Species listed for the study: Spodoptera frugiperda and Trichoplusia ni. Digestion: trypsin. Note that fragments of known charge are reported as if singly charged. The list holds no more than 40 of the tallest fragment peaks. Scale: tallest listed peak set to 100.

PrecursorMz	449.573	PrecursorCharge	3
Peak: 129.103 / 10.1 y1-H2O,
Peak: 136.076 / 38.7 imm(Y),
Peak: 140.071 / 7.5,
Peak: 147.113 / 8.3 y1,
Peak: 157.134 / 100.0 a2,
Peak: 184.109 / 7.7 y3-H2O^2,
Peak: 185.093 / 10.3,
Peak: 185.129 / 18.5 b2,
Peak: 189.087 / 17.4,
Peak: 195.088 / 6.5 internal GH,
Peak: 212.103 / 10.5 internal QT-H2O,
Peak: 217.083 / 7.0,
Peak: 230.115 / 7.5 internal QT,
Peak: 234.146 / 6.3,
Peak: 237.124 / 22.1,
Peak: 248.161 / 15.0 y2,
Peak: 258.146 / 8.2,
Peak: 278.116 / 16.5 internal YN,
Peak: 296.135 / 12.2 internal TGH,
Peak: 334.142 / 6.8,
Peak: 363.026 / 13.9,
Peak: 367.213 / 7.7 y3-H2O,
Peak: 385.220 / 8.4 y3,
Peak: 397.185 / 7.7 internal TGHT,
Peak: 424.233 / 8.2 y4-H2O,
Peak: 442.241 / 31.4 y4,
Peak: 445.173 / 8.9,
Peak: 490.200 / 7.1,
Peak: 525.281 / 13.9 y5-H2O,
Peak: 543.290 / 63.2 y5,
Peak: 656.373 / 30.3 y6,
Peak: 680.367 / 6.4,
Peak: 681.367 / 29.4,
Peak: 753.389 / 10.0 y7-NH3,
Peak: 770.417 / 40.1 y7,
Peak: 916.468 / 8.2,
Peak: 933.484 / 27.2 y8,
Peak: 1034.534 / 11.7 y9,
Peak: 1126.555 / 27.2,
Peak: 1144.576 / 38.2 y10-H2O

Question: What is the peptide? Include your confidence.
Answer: {"AIQTYNLTGHTK": 0.99}

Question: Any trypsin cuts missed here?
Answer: None.

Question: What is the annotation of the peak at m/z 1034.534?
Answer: At m/z 1034.534 the ion is y9, which denotes the last 9 residues (TYNLTGHTK), charge 1+.

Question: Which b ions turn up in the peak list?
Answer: b2.